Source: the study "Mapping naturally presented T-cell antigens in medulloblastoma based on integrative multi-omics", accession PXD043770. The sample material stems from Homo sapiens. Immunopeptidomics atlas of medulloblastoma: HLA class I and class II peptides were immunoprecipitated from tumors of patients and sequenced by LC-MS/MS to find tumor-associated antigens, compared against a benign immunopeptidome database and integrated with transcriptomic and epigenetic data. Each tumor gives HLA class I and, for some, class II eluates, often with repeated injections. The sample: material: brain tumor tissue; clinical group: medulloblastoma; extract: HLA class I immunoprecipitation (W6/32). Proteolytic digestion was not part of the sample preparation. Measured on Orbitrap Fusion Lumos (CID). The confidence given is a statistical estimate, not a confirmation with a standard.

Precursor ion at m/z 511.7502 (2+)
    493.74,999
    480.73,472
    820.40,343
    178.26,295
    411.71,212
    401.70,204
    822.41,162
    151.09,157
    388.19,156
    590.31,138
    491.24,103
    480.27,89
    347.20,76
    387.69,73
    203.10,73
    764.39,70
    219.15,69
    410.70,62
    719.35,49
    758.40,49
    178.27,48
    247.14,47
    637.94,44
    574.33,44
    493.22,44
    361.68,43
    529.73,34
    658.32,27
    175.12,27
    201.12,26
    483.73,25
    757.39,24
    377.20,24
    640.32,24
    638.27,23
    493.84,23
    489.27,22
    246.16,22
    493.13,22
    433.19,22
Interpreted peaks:
- 175.12: y1
- 246.16: y2
- 377.20: y3
- 491.24: y4
- 590.31: y5
- 719.35: y6
- 820.40: y7
- 410.70: y7^2
- 203.10: b2
- 433.19: b4
- 401.70: y7-H2O^2
Possible identities:
#1 TTTEVNMAR, probability 99%
Molecular formula: C40H71N13O16S
Calculated monoisotopic mass: 1021.4862 Da
Mass error: -0.4 ppm
Intensity explained: 24%
Bonds covered: 7 of 8
Species: Homo sapiens
Neutral mass: 1021.486 Da
Residues the ladder does not order: none